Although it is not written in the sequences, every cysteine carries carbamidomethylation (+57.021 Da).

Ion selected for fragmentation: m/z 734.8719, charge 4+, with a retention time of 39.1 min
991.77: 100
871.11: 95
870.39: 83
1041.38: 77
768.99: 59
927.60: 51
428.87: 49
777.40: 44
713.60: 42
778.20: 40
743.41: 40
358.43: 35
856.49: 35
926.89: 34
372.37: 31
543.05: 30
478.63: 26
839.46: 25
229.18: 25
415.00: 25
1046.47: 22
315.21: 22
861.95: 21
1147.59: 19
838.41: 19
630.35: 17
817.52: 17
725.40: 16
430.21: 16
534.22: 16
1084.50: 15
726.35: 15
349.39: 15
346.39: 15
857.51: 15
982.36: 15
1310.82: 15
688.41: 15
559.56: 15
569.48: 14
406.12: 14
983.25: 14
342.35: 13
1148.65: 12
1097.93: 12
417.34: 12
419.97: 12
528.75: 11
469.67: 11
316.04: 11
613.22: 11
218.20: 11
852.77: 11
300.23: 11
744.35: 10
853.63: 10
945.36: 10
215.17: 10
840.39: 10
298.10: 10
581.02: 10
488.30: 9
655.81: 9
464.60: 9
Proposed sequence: QSKGNDLLVEIWQDYTTQEEAAAKAK, 99%
Mods: none
Explained intensity: 58%
Backbone bonds with an ion: 19 of 25
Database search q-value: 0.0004
From protein: Myosin-4 (unc-54, P02566)
Position in protein: 611-636
Neutral mass: 2935.458 Da
Labelled peaks: y2 (218.20) | y3 (346.39) | b7^2+ (372.37) | y4 (417.34) | b8^2+ (428.87) | y5 (488.30) | b10^2+ (543.05) | y6 (559.56) | b6-NH3 (613.22) | b6 (630.35) | y7 (688.41) | y13^2+ (713.60) | b7-H2O (725.40) | b7 (743.41) | b7 isotope (744.35) | y14^2+ (777.40) | y8 (817.52) | b8-H2O (838.41) | b8-NH3 (839.46) | b8-NH3 isotope (840.39) | b8 (856.49) | b8 isotope (857.51) | y15^2+ (870.39) | y16^2+ (926.89) | y9 (945.36) | y17^2+ (991.77) | y18^2+ (1041.38) | y10 (1046.47) | b10 (1084.50) | y19^2+ (1097.93) | y11 (1147.59) | y11 isotope (1148.65) | y12 (1310.82)

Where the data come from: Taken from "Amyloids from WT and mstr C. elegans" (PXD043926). The sample originates from Caenorhabditis elegans. Recorded for this sample: strain: N2; genotype: wild type; material: whole worms; time: young adult; extract: amyloid enrichment (water-recovered, NaCl-precipitated insoluble fraction). The peptides result from digestion with trypsin. For these measurements the instrument was Orbitrap Fusion Lumos and fragmentation was done by HCD. Fragments were measured at unit resolution, so match them within 0.5 m/z.